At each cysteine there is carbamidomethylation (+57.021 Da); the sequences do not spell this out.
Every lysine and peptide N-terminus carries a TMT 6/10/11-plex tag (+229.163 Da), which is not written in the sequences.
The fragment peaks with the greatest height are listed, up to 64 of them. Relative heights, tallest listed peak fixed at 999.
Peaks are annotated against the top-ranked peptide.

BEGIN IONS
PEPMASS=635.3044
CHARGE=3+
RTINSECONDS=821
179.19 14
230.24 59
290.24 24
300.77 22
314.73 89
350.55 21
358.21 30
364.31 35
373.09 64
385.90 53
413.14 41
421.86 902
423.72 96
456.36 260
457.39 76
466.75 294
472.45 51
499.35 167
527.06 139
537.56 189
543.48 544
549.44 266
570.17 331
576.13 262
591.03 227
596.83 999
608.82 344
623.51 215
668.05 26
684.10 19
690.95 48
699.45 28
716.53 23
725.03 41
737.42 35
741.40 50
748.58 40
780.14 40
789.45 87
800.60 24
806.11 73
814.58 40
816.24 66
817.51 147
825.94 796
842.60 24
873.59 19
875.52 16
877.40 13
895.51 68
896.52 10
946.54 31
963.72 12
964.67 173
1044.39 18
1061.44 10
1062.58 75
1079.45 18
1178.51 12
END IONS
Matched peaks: 895.51 y5 | 1062.58 y6 | 358.21 b1 | 314.73 b3^2 | 364.31 b4^2 | 842.60 b5 | 421.86 b5^2 | 748.58 b8^2 | 499.35 b8^3 | 576.13 b10^3 | 1079.45 y7-H3PO4 | 1178.51 y8-H3PO4 | 668.05 y9-H3PO4^2 | 725.03 y10-H3PO4^2 | 423.72 b7-H3PO4^3 | 466.75 b8-H3PO4^3 | 527.06 b9-H2O^3 | 814.58 b10-H3PO4^2 | 543.48 b10-H3PO4^3 | 456.36 b6-H3PO4^2 or b7^3 | 896.52 y5 iso1
Sequence: QNRVDS(ph)KETEC [almost certain, 98%]
PTMs: phosphorylation on S6 | Precursor mass error: +0.1 ppm | Explained intensity: 40% | Cleavages seen: 7 of 10 | Observed mass: 1902.891 Da

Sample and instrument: Source species: Homo sapiens. Conditions of this sample: strain: ALL-5 primary acute lymphoblastic leukemia cells; material: cells (G1 phase, elutriated); health: acute lymphoblastic leukemia; medium: Iscove's Modified Dulbecco's Medium with supplements; extract: phosphopeptide enriched (TiO2 and Fe-NTA). Digestion enzyme: trypsin. Measurements were performed with Orbitrap Fusion Lumos as the instrument. The fragment scans are low resolution (about ±0.5 m/z).